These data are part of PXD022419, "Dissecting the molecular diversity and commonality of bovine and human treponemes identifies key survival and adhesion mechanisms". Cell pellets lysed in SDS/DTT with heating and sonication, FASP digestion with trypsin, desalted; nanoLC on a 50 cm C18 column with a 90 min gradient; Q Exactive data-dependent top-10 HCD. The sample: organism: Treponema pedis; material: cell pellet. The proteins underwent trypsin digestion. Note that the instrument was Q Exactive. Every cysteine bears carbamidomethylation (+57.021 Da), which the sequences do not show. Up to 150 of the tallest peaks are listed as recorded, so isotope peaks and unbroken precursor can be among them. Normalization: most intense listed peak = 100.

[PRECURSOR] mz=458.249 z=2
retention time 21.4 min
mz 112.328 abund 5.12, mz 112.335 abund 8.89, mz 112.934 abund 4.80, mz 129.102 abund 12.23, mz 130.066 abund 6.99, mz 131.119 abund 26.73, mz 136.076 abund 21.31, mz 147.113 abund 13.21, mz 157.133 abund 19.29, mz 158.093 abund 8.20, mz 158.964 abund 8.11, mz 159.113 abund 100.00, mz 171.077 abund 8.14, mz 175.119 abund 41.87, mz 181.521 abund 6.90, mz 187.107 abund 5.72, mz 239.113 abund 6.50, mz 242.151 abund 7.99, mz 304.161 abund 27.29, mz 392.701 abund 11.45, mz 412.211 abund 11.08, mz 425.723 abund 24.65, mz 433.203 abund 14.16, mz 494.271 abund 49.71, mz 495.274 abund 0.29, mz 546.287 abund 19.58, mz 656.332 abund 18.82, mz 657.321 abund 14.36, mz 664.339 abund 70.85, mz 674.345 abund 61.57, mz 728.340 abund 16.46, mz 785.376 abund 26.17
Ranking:
1) IQQLEER, 99%
Mods: none
Calculated monoisotopic mass: 914.4821 Da
Precursor neutral mass: 914.483 Da
Explained peaks: [(674.345, "y5"), (175.119, "y1"), (304.161, "y2"), (785.376, "y6-NH3"), (546.287, "y4"), (656.332, "y5-H2O"), (657.321, "y5-NH3"), (433.203, "y3"), (392.701, "y6-H2O 2+"), (158.093, "y1-NH3"), (242.151, "b2")]